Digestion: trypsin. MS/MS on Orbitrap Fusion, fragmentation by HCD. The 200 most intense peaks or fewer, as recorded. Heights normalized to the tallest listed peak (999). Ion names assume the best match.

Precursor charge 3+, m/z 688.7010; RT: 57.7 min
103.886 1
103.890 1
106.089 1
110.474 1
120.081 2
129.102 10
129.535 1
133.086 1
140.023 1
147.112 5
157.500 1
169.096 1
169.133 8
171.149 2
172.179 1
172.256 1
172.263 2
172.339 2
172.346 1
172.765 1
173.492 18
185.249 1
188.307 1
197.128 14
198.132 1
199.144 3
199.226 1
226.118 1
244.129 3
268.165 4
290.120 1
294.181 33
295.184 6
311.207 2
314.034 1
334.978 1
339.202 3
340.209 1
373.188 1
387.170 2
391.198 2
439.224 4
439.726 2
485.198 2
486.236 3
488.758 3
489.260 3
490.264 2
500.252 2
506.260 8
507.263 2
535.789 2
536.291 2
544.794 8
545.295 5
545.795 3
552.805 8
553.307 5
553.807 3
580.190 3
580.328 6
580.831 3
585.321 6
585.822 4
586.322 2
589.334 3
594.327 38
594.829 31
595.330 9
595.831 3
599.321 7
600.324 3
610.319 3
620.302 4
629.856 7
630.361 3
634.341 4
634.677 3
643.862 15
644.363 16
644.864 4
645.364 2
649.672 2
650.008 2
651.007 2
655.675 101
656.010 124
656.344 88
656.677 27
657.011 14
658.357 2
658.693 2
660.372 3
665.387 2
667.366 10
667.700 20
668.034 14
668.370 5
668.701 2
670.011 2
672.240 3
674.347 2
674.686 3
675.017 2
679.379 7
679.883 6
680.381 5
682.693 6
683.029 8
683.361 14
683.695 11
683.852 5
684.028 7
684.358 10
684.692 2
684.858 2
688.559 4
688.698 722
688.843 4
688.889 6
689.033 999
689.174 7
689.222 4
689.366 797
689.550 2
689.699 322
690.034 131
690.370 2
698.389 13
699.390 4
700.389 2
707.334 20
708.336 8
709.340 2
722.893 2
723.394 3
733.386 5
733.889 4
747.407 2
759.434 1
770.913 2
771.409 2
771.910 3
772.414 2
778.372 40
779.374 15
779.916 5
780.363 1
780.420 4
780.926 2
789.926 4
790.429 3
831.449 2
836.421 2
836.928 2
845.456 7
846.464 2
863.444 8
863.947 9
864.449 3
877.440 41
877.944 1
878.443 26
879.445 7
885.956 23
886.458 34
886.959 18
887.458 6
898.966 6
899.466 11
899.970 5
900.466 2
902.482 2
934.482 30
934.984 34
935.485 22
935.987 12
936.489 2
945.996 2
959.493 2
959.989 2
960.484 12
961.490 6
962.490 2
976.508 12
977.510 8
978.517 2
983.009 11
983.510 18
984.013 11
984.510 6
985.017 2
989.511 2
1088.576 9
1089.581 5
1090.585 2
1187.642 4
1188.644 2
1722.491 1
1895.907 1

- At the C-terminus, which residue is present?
  Lysine, K.

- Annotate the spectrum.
  120.081 imm(F)
129.102 y1-18
147.112 y1
169.096 int(PA)
169.133 a2
171.149 int(VV-28)
197.128 b2
198.132 b2 M+1
199.144 int(VV)
244.129 int(DK)
268.165 b3
294.181 y2
295.184 y2 M+1
311.207 a4
339.202 b4
387.170 int(PAAM(ox))
391.198 y3-18
439.224 y8^2
439.726 y8^2 M+1
486.236 b5
488.758 y9^2
489.260 y9^2 M+1
490.264 int(VFDK)
500.252 int(PAAM(ox)I)
506.260 y4
507.263 int(M(ox)IVF)
535.789 b10-18^2
536.291 b10-18^2 M+1
544.794 b10^2
545.295 b10^2 M+1
545.795 b10^2 M+2
552.805 y10^2
553.307 y10^2 M+1
553.807 y10^2 M+2
585.321 b11-18^2
585.822 b11-18^2 M+1
586.322 b11-18^2 M+2
594.327 b11^2
594.829 b11^2 M+1
595.330 b11^2 M+2
595.831 b11^2 M+3
599.321 b6
600.324 b6 M+1
610.319 y11^2
620.302 y5
643.862 b12^2
644.363 b12^2 M+1
644.864 b12^2 M+2
645.364 b12^2 M+3
655.675 y18^3
656.010 y18^3 M+1
656.344 y18^3 M+2
656.677 y18^3 M+3
667.366 precursor-64^3
667.700 precursor-64^3 M+1
668.034 precursor-64^3 M+2
668.370 precursor-64^3 M+3
679.379 b13^2
679.883 b13^2 M+1
680.381 b13^2 M+2
682.693 precursor-18^3
683.029 precursor-18^3 M+1
683.361 precursor-18^3 M+2
683.695 precursor-18^3 M+3
683.852 y12^2
688.698 precursor^3
689.033 precursor^3 M+1
689.366 precursor^3 M+2
689.699 precursor^3 M+3
698.389 b7
699.390 b7 M+1
700.389 b7 M+2
707.334 y6
708.336 y6 M+1
709.340 y6 M+2
722.893 b14^2
733.386 y13^2
733.889 y13^2 M+1
770.913 b15-18^2
771.409 b15-18^2 M+1
778.372 y7
779.374 y7 M+1
779.916 b15^2
780.420 b15^2 M+1
780.926 b15^2 M+2
789.926 y14^2
790.429 y14^2 M+1
831.449 y15-64^2
845.456 b8
846.464 b8 M+1
863.444 y15^2
863.947 y15^2 M+1
864.449 y15^2 M+2
877.440 y8
878.443 y8 M+1
879.445 y8 M+2
885.956 b17^2
886.458 b17^2 M+1
886.959 b17^2 M+2
887.458 b17^2 M+3
898.966 y16^2
899.466 y16^2 M+1
899.970 y16^2 M+2
900.466 y16^2 M+3
902.482 y17-64^2
934.482 y17^2
934.984 y17^2 M+1
935.485 y17^2 M+2
935.987 y17^2 M+3
959.493 b18^2
959.989 b18^2 M+1
960.484 b9
961.490 b9 M+1
962.490 b9 M+2
976.508 y9
977.510 y9 M+1
978.517 y9 M+2
983.009 y18^2
983.510 y18^2 M+1
984.013 y18^2 M+2
984.510 y18^2 M+3
1088.576 b10
1089.581 b10 M+1
1090.585 b10 M+2
1187.642 b11
1188.644 b11 M+1

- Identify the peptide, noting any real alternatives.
  VPAAM(ox)IVFDKVVASNPDFK
Posterior probability: 99%